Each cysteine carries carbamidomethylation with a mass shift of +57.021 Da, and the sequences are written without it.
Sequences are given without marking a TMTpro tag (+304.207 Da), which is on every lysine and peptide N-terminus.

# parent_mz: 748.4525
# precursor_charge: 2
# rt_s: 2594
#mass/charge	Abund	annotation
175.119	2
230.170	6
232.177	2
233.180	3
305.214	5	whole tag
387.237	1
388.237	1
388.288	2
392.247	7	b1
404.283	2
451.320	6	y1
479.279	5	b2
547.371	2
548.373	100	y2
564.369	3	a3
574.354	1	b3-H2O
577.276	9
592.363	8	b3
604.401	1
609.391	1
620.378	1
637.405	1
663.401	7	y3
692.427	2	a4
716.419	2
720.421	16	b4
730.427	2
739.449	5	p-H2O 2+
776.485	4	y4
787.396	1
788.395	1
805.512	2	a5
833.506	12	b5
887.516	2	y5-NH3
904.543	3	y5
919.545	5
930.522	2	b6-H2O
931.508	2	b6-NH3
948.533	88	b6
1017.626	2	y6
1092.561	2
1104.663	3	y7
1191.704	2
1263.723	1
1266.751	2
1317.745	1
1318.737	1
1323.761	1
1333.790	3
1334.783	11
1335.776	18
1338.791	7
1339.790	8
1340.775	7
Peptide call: SSLQLDPK
Confidence: 99%
Other candidates: -
Modifications: only the fixed ones; Mass error: +0.1 ppm; Intensity explained: 72%; Cleavages seen: 7 of 7; Order not shown by the fragments: none

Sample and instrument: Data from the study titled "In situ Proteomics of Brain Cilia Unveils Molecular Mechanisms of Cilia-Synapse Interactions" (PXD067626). The sample under study is from Mus musculus. The sample: extract: streptavidin-enriched biotinylated proteins; fraction: fraction 6. enzyme=trypsin. The experiment used HCD for fragmentation.